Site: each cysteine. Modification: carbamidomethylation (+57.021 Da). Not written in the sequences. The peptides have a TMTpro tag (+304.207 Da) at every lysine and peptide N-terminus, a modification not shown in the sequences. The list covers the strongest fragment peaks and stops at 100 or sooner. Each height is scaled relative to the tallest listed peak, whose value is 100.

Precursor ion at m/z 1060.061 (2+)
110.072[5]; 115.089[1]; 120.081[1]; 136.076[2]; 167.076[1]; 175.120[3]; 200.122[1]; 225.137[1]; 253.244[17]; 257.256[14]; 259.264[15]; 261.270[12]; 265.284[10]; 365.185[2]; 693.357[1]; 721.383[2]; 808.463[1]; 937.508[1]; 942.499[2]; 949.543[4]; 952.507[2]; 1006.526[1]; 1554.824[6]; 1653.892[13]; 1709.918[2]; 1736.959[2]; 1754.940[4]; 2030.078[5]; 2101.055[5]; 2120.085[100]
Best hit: IMSVVDPNHSGLVTFQA, probability 85%
Modifications: only the fixed ones
Calculated mass: 2118.1104 Da
Matched intensity: 20%
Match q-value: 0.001
Precursor neutral mass: 2118.107 Da
Specificity: one end was not made by the enzyme
Fragment annotation: {"365.185": "y3 +FQA", "949.543": "b6", "721.383": "b11²⁺", "1554.824": "b12 +L", "1653.892": "b13 +V", "1754.940": "b14 +T", "2030.078": "b16 +FQ", "1736.959": "b14-H2O", "942.499": "b15-H2O²⁺", "1006.526": "b16-H2O²⁺", "110.072": "imm H", "120.081": "imm F"}

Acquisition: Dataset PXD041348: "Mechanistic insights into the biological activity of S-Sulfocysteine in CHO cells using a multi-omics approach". Source species: Cricetulus griseus. Proteolysis was carried out with trypsin. The instrument was timsTOF Pro.